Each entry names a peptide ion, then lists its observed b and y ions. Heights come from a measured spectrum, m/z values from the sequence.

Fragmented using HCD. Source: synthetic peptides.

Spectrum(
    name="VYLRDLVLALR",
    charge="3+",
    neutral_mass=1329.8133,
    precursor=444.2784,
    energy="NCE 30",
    peak_mz=[175.119, 236.666, 263.139, 288.203, 324.179, 359.240, 472.324, 478.306, 534.848, 571.393, 616.380, 647.351, 684.477, 760.435, 799.504, 859.504, 972.588],
    abundance=[130, 30, 40, 80, 20, 310, 609, 50, 879, 100, 999, 120, 20, 310, 30, 130, 10],
    assignment=["y1", "y4 2+", "b2", "y2", "b5 2+", "y3", "y4", "y8 2+", "y9 2+", "y5", "y10 2+", "b5", "y6", "b6", "y7", "b7", "b8"]
)

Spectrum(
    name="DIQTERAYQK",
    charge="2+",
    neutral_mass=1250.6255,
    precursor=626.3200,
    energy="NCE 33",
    peak_mz=[147.113, 229.118, 275.171, 357.177, 372.188, 407.706, 438.235, 448.235, 458.225, 509.272, 512.265, 568.807, 665.373, 743.368, 794.416, 814.405, 895.463, 977.469, 1023.522, 1105.527],
    abundance=[290, 260, 100, 110, 20, 20, 70, 10, 40, 50, 320, 200, 170, 120, 180, 220, 999, 410, 749, 280],
    assignment=["y1", "b2", "y2", "b3", "b6 2+", "b7 2+", "y3", "y7 2+", "b4", "y4", "y8 2+", "y9 2+", "y5", "b6", "y6", "b7", "y7", "b8", "y8", "b9"]
)

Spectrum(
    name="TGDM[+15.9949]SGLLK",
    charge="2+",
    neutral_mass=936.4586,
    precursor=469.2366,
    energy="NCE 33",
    peak_mz=[147.113, 159.076, 260.197, 274.103, 332.689, 373.281, 390.202, 418.713, 421.139, 430.302, 517.334, 565.192, 664.370, 678.276, 779.397, 836.418],
    abundance=[999, 699, 599, 470, 60, 140, 120, 100, 60, 360, 819, 70, 569, 60, 559, 929],
    assignment=["y1", "b2", "y2", "b3", "y6 2+", "y3", "y7 2+", "y8 2+", "b4", "y4", "y5", "b6", "y6", "b7", "y7", "y8"]
)

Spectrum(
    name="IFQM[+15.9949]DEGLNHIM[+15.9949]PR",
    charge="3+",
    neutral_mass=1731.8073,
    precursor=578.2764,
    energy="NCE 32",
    peak_mz=[175.119, 261.160, 272.172, 335.179, 389.218, 392.200, 419.207, 448.742, 477.253, 532.291, 536.254, 541.774, 599.288, 669.350, 672.805, 736.835, 783.393, 810.369, 837.345, 953.499, 1082.541, 1197.568, 1201.531, 1344.604],
    abundance=[87, 405, 521, 159, 116, 203, 536, 58, 478, 478, 14, 405, 666, 434, 999, 348, 376, 376, 29, 217, 87, 130, 43, 29],
    assignment=["y1", "b2", "y2", "y5 2+", "b3", "y6 2+", "y3", "y7 2+", "y8 2+", "y4", "b4", "y9 2+", "y10 2+", "y5", "y11 2+", "y12 2+", "y6", "y13 2+", "b7", "y8", "y9", "y10", "b10", "y11"]
)

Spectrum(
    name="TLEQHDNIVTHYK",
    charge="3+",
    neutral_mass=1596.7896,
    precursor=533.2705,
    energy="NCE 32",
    peak_mz=[147.113, 215.139, 310.176, 447.235, 548.283, 563.786, 627.815, 647.351, 692.336, 748.878, 760.435, 874.478, 951.453, 989.505, 1126.564],
    abundance=[546, 786, 666, 386, 972, 813, 133, 826, 999, 493, 93, 280, 360, 360, 346],
    assignment=["y1", "b2", "y2", "y3", "y4", "y9 2+", "y10 2+", "y5", "y11 2+", "y12 2+", "y6", "y7", "b8", "y8", "y9"]
)